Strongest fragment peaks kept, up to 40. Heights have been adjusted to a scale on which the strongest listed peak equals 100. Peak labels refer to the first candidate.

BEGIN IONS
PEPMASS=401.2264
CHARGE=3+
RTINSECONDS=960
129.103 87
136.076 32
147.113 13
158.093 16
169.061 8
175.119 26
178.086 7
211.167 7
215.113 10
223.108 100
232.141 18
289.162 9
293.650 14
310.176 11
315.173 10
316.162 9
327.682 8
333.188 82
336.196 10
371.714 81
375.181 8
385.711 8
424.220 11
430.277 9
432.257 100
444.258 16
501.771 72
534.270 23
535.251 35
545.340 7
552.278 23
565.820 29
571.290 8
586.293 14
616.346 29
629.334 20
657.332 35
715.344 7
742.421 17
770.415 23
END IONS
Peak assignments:
158.09: y1-NH3
175.12: y1
215.11: y2-NH3
232.14: y2
293.65: b5++
316.16: y3-NH3
333.19: y3
385.71: b7++
432.26: y4
444.26: y8++
501.77: y9++
545.34: y5
565.82: y10++
586.29: b5
629.33: a6
657.33: b6
742.42: a7
770.42: b7
Potential peptides:
- AKDRDAIVTGR: 99%
Modifications: none
Elemental formula: C49H88N18O17
Theoretical neutral mass: 1200.6575 Da
Matched intensity: 49%
Bonds covered: 9 of 10
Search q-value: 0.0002
Source protein: Probable nitronate monooxygenase (fabK, Q18B39)
Organism: Clostridioides difficile
Precursor neutral mass: 1200.657 Da
Order not shown by the fragments: R4-D5

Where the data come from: Source species: Clostridioides difficile 630. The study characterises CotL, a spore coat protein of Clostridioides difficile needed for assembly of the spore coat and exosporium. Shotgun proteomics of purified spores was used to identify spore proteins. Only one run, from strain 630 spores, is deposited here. Experimental condition: strain: 630; material: spores; extract: total spore proteins, urea 8 M. The enzyme used for digestion was trypsin. The measurements used Q Exactive HF as the mass spectrometer and HCD for fragmentation.